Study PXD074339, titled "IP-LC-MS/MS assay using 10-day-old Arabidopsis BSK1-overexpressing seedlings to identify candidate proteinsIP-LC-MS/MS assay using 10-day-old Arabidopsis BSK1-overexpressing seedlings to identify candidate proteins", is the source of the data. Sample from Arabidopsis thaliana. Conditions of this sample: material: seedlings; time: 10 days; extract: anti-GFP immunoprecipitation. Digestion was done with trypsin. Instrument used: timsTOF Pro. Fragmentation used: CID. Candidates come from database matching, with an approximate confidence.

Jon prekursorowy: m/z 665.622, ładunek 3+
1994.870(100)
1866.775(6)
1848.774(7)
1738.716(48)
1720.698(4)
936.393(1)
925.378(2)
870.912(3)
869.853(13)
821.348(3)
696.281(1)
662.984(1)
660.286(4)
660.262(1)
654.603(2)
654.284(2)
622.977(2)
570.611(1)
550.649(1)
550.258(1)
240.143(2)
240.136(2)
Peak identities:
240.136	b(2)-17
696.281	y(12)^2
869.853	y(15)^2
925.378	y(16)-17^2
1720.698	y(15)-18
1738.716	y(15)
1848.774	y(16)-18
1866.775	y(16)
Match: KQPSYGRGNDDDDDEQR
P(correct): 0.60